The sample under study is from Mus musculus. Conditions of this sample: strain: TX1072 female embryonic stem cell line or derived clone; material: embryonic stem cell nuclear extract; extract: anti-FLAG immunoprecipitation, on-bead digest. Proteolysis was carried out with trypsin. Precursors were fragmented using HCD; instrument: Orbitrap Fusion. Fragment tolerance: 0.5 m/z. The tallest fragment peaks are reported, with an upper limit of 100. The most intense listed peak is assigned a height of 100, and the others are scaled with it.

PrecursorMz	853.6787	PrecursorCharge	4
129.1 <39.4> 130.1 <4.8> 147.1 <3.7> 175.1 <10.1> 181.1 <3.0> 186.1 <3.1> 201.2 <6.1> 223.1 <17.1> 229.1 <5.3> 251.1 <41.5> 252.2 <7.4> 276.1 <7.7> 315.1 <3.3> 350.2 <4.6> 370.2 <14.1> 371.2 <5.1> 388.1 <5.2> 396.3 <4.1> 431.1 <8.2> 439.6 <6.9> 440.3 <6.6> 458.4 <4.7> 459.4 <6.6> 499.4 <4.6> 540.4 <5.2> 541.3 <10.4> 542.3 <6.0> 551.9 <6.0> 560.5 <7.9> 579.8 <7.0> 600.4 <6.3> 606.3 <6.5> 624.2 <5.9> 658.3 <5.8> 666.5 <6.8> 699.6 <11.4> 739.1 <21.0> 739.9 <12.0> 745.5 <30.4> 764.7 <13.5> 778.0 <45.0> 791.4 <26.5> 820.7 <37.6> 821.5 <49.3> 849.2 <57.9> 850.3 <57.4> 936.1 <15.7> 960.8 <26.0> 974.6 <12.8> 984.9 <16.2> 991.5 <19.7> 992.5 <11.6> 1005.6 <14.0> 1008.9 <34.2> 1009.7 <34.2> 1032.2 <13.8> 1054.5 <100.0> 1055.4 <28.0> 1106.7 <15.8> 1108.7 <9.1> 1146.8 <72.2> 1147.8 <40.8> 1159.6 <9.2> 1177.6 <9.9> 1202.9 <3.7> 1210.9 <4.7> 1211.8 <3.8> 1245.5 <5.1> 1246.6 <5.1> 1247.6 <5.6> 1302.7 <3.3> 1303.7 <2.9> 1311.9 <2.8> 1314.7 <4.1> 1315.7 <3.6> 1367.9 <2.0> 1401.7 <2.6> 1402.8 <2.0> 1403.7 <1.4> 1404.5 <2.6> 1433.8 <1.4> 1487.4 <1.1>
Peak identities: [(175.1, "y1 +R"), (821.5, "y6"), (1005.6, "y8 +SP"), (1106.7, "y9 +T"), (1177.6, "y10 +A"), (1401.7, "y12 +SH"), (1146.8, "y21++"), (764.7, "y21+++"), (936.1, "y26+++"), (984.9, "y27+++ +F"), (1008.9, "y28+++ +A"), (1054.5, "y29+++ +H"), (251.1, "b2 +HL"), (388.1, "b3 +H"), (459.4, "b4 +A"), (606.3, "b5 +F"), (791.4, "b7 +AN"), (396.3, "b7++"), (991.5, "b9 +SL"), (666.5, "b12++ +KPD"), (745.5, "b21+++"), (1159.6, "y10-H2O"), (370.2, "b3-H2O"), (1108.7, "b21-H2O++"), (223.1, "a2"), (371.2, "b3-H2O isotope"), (992.5, "b9 isotope"), (1402.8, "y12 isotope")]
Candidate: HLHAFANSLKPDQASPSAHSHATSPLEEFKR selected as M+1
P(correct): 50%
Other possibilities: HLHAFANSLKPDQ[+0.9840]ASPSAHSHATSPLEEFKR, 30%
Neutral mass: 3410.686 Da (M+1 peak)